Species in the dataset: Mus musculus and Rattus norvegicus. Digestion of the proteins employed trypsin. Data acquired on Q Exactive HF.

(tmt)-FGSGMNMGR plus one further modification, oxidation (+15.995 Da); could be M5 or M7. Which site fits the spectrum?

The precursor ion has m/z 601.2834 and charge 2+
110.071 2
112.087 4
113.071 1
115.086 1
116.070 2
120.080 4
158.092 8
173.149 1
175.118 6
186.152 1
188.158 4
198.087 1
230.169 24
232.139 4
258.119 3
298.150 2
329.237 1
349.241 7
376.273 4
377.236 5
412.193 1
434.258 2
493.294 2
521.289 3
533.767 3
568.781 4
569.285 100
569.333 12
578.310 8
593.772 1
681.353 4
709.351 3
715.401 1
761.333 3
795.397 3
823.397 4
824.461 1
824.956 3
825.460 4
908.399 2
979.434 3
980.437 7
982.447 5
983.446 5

M7, not M5, is consistent with b5 at 709.351 and b6 at 823.397. The modified site is M7, giving (tmt)-FGSGMNM(ox)GR.

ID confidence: secure, 98%
Fragment annotation: [(112.087, "imm. R-NH3"), (120.080, "imm. F"), (158.092, "y1-NH3"), (175.118, "y1"), (230.169, "whole tag"), (232.139, "y2"), (349.241, "a1"), (377.236, "b1"), (434.258, "b2"), (493.294, "a3"), (521.289, "b3"), (569.285, "parent-CH4SO 2+"), (578.310, "b4"), (681.353, "a5"), (709.351, "b5"), (761.333, "y8-CH4SO"), (795.397, "a6"), (823.397, "b6")]